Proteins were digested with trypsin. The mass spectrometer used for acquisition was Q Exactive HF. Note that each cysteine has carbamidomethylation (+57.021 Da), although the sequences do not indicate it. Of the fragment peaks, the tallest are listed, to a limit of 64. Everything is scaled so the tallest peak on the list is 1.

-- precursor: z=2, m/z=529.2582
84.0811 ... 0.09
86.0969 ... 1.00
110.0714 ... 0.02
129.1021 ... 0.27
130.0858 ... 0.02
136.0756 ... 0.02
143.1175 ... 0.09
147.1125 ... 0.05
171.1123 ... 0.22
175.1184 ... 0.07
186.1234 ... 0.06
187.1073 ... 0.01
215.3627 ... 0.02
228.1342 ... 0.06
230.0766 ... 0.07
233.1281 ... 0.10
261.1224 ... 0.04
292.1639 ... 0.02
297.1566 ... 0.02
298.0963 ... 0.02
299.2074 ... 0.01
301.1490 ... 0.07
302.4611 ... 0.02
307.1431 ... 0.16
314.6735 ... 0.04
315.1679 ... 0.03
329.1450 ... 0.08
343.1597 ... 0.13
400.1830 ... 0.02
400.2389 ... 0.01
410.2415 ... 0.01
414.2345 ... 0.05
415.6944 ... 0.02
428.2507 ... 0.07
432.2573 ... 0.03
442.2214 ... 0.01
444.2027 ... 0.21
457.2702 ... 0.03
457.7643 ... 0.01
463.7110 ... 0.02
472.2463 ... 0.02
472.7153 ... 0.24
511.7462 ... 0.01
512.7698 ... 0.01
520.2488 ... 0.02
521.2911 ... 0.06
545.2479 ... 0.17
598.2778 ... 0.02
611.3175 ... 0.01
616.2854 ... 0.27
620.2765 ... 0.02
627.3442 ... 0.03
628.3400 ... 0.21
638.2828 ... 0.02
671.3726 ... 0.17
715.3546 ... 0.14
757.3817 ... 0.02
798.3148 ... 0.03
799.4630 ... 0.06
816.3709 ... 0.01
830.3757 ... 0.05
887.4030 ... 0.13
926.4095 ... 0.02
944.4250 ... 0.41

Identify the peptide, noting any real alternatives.
IGGDVATHCK, 99%

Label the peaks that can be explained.
147.1125 y1
307.1431 y2
444.2027 y3
545.2479 y4
616.2854 y5
715.3546 y6
830.3757 y7
415.6944 y7(2+)
887.4030 y8
944.4250 y9
472.7153 y9(2+)
171.1123 b2
228.1342 b3
343.1597 b4
129.1021 y1-H2O
130.0858 y1-NH3
598.2778 y5-H2O
926.4095 y9-H2O
463.7110 y9-H2O(2+)
143.1175 a2
315.1679 a4
520.2488 p-H2O(2+)
230.0766 GGD internal
298.0963 HC internal
329.1450 GGDV internal
84.0811 immonium K-NH3
86.0969 immonium L/I
110.0714 immonium H

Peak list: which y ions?
y1, y2, y3, y4, y5, y6, y7, y8 and y9.

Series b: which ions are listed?
b2, b3 and b4.